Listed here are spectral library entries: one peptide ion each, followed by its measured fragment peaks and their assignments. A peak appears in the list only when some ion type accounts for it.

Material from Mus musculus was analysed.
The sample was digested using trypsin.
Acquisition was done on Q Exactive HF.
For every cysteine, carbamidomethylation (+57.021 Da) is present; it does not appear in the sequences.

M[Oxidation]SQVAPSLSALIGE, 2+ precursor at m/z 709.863
899.433 (I=100) (b9-H2O)
533.238 (I=80) (b5)
363.133 (I=40) (b3)
462.201 (I=36) (b4)
148.061 (I=33) (y1)
699.311 (I=30) (b7-H2O)
205.082 (I=30) (y2)
515.224 (I=27) (b5-H2O)
173.129 (I=23) (int SL-CO)
101.071 (I=22) (imm(Q))
886.490 (I=21) (y9)
717.324 (I=21) (b7)
201.124 (I=18) (int SL)
183.114 (I=18) (int SL-H2O)
216.098 (I=16) (int SQ)
187.072 (I=15) (y2-H2O)
171.113 (I=15) (int VA)
235.075 (I=14) (b2)
130.050 (I=13) (y1-H2O)
272.162 (I=13) (int LSA)
569.328 (I=13) (int PSLSAL)
Assignment confidence: 99%

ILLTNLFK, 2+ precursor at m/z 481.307
199.181 (I=100) (a2)
329.182 (I=56) (int LTN)
735.443 (I=43) (y6)
294.181 (I=34) (y2)
622.357 (I=32) (y5)
311.172 (I=27) (int LTN-H2O)
216.098 (I=26) (int TN)
227.176 (I=25) (b2)
442.266 (I=21) (int LLTN)
129.102 (I=15) (y1-H2O)
147.113 (I=15) (y1)
120.081 (I=13) (imm(F))
407.269 (I=11) (y3)
521.310 (I=11) (y4)
200.139 (I=9) (int NL-CO)
848.523 (I=9) (y7)
228.135 (I=8) (int NL)
130.086 (I=8) (y1-NH3)
276.171 (I=6) (y2-H2O)
375.204 (I=6) (int NLF)
215.139 (I=6) (int LT)
197.129 (I=6) (int LT-H2O)
717.425 (I=3) (y6-H2O)
504.279 (I=3) (y4-NH3)
476.249 (I=3) (int TNLF)
Assignment confidence: 99%